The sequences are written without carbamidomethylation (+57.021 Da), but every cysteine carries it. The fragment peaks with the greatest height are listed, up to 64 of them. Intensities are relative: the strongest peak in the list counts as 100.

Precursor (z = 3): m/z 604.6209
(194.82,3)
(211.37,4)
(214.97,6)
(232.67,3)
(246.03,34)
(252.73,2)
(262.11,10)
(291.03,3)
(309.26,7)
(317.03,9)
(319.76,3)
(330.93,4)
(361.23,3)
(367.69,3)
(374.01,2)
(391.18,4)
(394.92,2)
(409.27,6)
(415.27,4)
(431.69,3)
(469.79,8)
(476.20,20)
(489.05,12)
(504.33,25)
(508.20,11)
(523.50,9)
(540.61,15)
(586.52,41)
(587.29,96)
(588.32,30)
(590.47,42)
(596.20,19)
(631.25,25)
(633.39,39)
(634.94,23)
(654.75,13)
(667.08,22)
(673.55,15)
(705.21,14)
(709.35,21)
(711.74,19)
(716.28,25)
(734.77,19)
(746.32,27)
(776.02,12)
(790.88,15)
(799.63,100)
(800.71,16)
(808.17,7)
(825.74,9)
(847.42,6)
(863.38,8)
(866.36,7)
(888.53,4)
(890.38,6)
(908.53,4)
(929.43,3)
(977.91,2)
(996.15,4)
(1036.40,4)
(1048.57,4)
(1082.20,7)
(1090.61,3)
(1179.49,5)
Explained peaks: none
Rank 1: unidentified

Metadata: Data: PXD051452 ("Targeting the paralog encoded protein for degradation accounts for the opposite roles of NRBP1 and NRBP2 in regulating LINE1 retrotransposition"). The sample material stems from Homo sapiens. Sample conditions: strain: MCF-7; material: cells; extract: immunoprecipitate, in-gel trypsin digest. Proteolysis: trypsin. Fragments were measured at unit resolution, so match them within 0.5 m/z.